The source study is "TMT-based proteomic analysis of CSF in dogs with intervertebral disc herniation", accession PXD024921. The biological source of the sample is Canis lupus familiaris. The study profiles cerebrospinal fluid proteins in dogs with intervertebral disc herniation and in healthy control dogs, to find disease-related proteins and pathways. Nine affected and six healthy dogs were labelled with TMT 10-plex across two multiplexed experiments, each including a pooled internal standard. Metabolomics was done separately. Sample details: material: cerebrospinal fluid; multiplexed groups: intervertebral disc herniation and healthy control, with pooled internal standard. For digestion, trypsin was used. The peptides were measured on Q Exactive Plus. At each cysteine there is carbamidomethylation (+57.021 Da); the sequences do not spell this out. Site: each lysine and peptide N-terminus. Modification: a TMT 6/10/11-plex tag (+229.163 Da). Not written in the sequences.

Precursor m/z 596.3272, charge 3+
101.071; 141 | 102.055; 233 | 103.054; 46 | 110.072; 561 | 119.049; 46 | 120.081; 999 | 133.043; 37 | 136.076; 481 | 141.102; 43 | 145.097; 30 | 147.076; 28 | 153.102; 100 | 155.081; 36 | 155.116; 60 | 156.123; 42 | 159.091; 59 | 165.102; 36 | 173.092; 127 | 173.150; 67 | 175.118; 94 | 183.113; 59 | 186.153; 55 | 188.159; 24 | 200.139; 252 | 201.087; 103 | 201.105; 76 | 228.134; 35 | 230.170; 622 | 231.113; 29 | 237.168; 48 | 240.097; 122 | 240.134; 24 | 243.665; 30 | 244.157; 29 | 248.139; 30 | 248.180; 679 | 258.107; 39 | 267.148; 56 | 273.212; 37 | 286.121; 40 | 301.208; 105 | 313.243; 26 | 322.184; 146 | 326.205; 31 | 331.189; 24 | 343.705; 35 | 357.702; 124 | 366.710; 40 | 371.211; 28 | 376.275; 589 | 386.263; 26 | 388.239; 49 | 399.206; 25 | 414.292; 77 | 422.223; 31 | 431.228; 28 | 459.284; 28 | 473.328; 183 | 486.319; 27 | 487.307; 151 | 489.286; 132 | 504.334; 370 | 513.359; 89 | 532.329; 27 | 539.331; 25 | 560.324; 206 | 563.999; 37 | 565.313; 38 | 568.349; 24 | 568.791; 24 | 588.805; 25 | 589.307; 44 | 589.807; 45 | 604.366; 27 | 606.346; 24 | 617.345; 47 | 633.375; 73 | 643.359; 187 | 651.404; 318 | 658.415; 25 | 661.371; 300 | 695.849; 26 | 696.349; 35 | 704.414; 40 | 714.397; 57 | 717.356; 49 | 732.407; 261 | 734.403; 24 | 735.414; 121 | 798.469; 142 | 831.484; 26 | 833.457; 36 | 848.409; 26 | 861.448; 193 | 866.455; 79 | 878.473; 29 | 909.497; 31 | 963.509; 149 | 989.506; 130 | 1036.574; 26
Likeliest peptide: ASTATAEQFFQK - confident, 99%
PTMs: only the fixed ones
Formula: C75[13C]8H129N17[15N]2O24
Theoretical neutral mass: 1785.9667 Da
Error: -3.9 ppm
Share of listed intensity explained: 50%
Bond coverage: 11 of 11
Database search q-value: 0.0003
Neutral mass: 1785.960 Da
Peak identities: 376.275 [y1] | 504.334 [y2] | 651.404 [y3] | 326.205 [y3²⁺] | 798.469 [y4] | 301.208 [b1] | 388.239 [b2] | 489.286 [b3] | 560.324 [b4] | 661.371 [b5] | 732.407 [b6] | 861.448 [b7] | 989.506 [b8] | 487.307 [y2-NH3] | 244.157 [y2-NH3²⁺] | 909.497 [y5-NH3] | 643.359 [b5-H2O] | 714.397 [b6-H2O] | 273.212 [a1] | 532.329 [a4] | 633.375 [a5] | 704.414 [a6] | 833.457 [a7] | 101.071 [Imm-Q] | 102.055 [Imm-E] | 120.081 [Imm-F] | 230.170 [cleaved tag]